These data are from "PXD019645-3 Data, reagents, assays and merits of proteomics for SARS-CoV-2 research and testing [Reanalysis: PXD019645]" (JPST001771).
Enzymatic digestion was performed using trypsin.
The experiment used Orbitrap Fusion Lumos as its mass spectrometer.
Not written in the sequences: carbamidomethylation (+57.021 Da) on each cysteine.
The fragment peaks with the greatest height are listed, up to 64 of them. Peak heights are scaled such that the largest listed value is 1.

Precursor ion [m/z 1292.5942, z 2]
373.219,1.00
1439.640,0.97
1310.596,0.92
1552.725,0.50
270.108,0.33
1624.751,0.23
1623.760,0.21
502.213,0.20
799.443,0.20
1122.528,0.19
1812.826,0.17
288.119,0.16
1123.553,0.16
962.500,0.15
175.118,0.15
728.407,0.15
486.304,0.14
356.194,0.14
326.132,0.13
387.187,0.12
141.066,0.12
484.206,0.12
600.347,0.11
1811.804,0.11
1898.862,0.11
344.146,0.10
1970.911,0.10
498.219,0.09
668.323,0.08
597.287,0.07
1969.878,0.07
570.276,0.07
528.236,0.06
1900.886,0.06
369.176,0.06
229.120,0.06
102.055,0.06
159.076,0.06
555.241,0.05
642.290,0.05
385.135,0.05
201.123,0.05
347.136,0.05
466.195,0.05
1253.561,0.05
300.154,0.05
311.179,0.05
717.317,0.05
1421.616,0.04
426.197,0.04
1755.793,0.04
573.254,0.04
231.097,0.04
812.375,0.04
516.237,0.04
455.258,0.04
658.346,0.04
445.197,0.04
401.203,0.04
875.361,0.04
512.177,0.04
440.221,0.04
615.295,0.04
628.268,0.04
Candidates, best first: {"GTEVDIASGMAIEGMCYAQNIPTR": 0.99}
Calculated mass: 2583.1767 Da; Matched intensity: 83%; Precursor neutral mass: 2583.174 Da; Order not shown by the fragments: G1-T2, G9-M10, P22-T23
Assigned peaks:
175.118: y1
373.219: y3
486.304: y4
600.347: y5
728.407: y6
799.443: y7
962.500: y8
1122.528: y9
1253.561: y10
1310.596: y11
1439.640: y12
1552.725: y13
1623.760: y14
812.375: y14^2+
1811.804: y16
1898.862: y17
1969.878: y18
159.076: b2
288.119: b3
387.187: b4
502.213: b5
615.295: b6
356.194: y3-NH3
1421.616: y12-H2O
141.066: b2-H2O
270.108: b3-H2O
369.176: b4-H2O
484.206: b5-H2O
597.287: b6-H2O
668.323: b7-H2O
201.123: int EV-CO
229.120: int EV
231.097: int TE
300.154: int DIA
326.132: int EVD-H2O
344.146: int EVD
347.136: int ASGM
102.055: E immonium
1624.751: y14 M+1